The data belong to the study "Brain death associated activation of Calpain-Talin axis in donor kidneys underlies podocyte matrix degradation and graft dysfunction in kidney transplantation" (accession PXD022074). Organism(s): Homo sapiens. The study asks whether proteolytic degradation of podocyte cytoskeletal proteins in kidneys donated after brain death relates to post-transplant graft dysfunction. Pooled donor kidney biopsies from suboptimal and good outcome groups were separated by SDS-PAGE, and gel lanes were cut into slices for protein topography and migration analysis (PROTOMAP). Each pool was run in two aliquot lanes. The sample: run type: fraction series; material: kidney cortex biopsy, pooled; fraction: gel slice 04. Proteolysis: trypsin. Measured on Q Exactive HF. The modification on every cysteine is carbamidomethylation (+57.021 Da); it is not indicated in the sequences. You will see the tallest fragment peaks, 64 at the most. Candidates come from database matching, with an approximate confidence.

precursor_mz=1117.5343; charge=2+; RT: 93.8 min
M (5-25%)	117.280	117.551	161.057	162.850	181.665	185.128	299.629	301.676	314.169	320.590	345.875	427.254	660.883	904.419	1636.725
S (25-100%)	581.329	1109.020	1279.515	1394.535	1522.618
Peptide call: LALEATIKDNECEEESGGIR 0.90
Error: +0.4 ppm
Bonds covered: 5 of 19
Protein match: Solute carrier family 12 member 1 (SLC12A1, Q13621)
Position in protein: 839-858
Protein's organism: Homo sapiens
Neutral mass: 2233.054 Da
Explained peaks: b2 185.128 | int ALE 314.169 | b4 427.254 | b6-H2O 581.329 | y16^2 904.419 | precursor-NH3^2 1109.020 | y11 1279.515 | y12 1394.535 | y13 1522.618